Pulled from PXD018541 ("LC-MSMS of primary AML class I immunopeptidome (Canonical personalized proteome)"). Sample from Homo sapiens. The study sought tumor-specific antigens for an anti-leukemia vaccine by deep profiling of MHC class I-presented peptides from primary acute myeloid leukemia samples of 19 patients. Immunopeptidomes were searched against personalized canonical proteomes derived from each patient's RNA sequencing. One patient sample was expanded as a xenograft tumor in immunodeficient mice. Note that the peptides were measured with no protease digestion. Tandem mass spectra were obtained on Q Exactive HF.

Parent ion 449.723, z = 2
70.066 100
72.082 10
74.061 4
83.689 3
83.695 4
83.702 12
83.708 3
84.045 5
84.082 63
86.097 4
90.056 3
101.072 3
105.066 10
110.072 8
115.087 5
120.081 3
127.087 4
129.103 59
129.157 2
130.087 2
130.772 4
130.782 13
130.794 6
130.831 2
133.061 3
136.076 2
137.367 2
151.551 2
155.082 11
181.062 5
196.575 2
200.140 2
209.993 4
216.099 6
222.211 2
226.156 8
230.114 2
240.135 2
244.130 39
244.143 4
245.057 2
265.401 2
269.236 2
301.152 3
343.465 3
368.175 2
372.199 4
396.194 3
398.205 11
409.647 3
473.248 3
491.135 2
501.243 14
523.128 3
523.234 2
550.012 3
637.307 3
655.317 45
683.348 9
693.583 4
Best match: SQREPGPGA
Confidence: confident, 99%
Monoisotopic mass: 897.4304 Da; Matched intensity: 49%; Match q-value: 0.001; Source protein: Thyroid receptor-interacting protein 6 (TRIP6, Q15654); Location: 215-223; Neutral mass: 897.431 Da; Order taken from the database: S1-Q2, P7-G8
Peaks accounted for:
  90.06 y1 +A
  244.13 y3 +PG
  301.15 y4 +G
  398.21 y5 +P
  683.35 y7 +RE
  216.10 b2 +SQ
  372.20 b3 +R
  501.24 b4 +E
  655.32 b6 +PG
  637.31 b6-18
  368.18 b7-17^2+
  396.19 b8-18^2+
  473.25 a4
  127.09 int. PG-28
  155.08 int. PG
  70.07 P immonium
  84.05 E-18 immonium
  101.07 Q immonium